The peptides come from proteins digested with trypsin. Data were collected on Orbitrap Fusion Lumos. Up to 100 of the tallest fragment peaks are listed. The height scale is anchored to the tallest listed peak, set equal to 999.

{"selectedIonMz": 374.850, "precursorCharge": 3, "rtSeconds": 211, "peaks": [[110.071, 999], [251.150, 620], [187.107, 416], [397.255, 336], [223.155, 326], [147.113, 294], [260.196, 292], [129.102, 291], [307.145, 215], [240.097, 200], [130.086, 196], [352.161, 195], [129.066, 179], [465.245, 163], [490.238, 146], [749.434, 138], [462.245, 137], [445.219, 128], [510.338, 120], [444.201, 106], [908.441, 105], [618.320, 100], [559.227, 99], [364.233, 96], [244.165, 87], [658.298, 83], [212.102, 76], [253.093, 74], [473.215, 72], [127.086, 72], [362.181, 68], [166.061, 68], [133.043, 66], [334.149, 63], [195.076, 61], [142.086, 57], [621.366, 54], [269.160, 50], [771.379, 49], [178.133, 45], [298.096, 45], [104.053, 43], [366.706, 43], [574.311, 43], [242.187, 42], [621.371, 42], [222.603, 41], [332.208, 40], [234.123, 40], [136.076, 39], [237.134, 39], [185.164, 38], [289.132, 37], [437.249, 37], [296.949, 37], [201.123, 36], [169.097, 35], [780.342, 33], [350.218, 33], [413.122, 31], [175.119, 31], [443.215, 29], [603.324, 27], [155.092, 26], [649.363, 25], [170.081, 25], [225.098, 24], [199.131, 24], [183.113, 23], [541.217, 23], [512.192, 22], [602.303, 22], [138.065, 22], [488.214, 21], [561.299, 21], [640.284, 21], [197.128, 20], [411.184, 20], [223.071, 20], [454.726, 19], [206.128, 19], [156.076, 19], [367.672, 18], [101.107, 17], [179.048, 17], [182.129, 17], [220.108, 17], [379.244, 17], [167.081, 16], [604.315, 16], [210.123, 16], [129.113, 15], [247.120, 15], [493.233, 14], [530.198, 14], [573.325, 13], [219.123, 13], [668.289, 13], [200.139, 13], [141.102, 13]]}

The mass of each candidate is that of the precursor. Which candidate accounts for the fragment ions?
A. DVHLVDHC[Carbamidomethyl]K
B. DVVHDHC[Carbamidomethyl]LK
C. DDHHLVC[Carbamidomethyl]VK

DVHLVDHC[Carbamidomethyl]K, listed as A. In terms of matched b and y ions, the counts are 11 for A, 5 for B and 2 for C.

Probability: 0.99
Labelled peaks: immonium K 101.107, immonium H 110.071, y1-H2O 129.102, y1-NH3 130.086, immonium C(cam) 133.043, y1 147.113, a2 187.107, y3++ 222.603, y2-H2O 289.132, y2 307.145, b3-H2O 334.149, VHL internal 350.218, b3 352.161, DHC[Carbamidomethyl] internal 413.122, a4 437.249, y3 444.201, y7++ 454.726, b4 465.245, VDHC[Carbamidomethyl] internal 512.192, y4-H2O 541.217, y4 559.227, y5-H2O 640.284, y5 658.298, y6 771.379, y7 908.441